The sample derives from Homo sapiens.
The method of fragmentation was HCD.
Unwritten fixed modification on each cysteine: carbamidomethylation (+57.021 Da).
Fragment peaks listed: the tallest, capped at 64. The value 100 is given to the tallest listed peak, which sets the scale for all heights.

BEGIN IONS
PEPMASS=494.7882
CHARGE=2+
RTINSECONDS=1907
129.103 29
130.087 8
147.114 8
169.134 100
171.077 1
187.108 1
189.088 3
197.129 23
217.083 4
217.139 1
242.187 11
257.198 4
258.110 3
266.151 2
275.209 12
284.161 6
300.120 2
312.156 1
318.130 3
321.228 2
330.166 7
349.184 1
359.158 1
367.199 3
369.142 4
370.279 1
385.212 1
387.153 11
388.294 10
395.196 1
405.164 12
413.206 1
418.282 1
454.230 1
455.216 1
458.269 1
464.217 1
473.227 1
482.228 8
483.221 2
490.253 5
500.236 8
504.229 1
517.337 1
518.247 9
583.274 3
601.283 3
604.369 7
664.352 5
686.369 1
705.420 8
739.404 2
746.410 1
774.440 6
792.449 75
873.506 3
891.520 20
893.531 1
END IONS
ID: PVSTSELKK
Confidence: secure, 99%
Mods: none; Molecular formula: C43H77N11O15; Bonds covered: 8 of 8; Taxon: Homo sapiens; Measured neutral mass: 987.562 Da; Residues the ladder does not order: none
Marked peaks: y1-H2O 129.10 | y1-NH3 130.09 | y1 147.11 | a2 169.13 | ST-H2O internal 171.08 | VS internal 187.11 | ST internal 189.09 | b2 197.13 | SE internal 217.08 | LK internal 242.19 | y2-H2O 257.20 | b3-H2O 266.15 | y2 275.21 | b3 284.16 | TSE-H2O internal 300.12 | SEL-H2O internal 312.16 | TSE internal 318.13 | SEL internal 330.17 | b4-H2O 367.20 | b4 385.21 | y3 388.29 | STSE internal 405.16 | b5-H2O 454.23 | y4 517.34 | b6-H2O 583.27 | b6 601.28 | y5 604.37 | y6 705.42 | y7-H2O 774.44 | y7 792.45 | y8-H2O 873.51 | y8 891.52